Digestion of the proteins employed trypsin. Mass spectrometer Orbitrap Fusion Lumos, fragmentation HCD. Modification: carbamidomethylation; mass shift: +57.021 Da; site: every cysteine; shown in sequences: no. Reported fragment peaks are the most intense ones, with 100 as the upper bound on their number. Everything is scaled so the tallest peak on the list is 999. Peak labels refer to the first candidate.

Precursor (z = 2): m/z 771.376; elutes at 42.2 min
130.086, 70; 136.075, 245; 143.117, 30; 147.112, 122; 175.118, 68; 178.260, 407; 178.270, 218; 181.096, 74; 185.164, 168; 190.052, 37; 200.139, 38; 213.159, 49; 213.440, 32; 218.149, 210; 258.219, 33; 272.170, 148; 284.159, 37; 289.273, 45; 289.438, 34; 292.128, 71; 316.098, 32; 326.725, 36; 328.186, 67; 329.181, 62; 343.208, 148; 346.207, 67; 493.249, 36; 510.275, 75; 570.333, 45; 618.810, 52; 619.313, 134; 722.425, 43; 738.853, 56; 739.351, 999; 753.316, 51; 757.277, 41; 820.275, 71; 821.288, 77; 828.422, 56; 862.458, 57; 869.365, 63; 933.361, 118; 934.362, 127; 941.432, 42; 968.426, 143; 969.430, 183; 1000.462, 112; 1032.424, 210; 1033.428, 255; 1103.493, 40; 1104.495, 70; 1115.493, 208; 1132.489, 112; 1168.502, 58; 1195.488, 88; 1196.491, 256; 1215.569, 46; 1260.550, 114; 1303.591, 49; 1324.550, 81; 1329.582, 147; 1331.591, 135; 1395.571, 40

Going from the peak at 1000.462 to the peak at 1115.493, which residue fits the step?
Gap: 115.031 | Match: aspartate (D) | Residue mass: 115.027

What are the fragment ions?
175.118 (y1 +R); 343.208 (y3 +PA); 570.333 (y6 +AGV); 828.422 (y8 +EE); 1000.462 (y10 +GD); 1115.493 (y11 +D); 1329.582 (y13 +DV); 213.159 (b2 +LV); 328.186 (b3 +D); 185.164 (a2)

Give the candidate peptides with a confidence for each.
LVDVDGDEEAGVPAR
Chance of being right: 99%

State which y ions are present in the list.
y1, y3, y6, y8, y10, y11 and y13.

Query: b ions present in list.
b2 and b3.

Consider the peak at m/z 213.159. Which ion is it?
The m/z 213.159 peak is b2, meaning the first 2 residues (LV), charge 1+.

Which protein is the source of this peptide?
RAS protein activator like 1 (RASAL1, A0A096NEB0, Papio anubis), residues 546 to 560.